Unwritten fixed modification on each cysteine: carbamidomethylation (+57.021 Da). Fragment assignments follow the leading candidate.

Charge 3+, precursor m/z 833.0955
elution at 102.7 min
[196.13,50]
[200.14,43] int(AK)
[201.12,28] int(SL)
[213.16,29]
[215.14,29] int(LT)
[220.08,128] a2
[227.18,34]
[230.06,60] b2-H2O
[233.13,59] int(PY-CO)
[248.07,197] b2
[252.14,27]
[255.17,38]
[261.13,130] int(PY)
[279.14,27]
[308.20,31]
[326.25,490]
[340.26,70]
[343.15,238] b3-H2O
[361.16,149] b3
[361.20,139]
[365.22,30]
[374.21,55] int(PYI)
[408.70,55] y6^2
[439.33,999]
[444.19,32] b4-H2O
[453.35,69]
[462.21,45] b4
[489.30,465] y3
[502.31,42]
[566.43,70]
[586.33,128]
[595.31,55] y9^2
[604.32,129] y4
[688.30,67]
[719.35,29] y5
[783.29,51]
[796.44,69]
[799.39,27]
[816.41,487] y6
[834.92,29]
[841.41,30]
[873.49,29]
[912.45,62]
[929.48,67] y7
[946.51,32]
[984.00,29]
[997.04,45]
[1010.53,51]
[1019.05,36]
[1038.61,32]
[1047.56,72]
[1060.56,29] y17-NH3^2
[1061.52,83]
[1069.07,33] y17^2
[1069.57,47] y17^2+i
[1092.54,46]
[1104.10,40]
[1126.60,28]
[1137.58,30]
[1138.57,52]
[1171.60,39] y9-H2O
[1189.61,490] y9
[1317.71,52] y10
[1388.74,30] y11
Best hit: CSLTTFK(carb)DLAKPYIPDDWRK
ID confidence: likely
Neutral mass: 2496.265 Da

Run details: Species in the dataset: Ixodes scapularis and Oryctolagus cuniculus. Sample conditions: extract: urea protein extract, trypsin digest. Proteolysis was carried out with trypsin. Recorded on Q Exactive HF.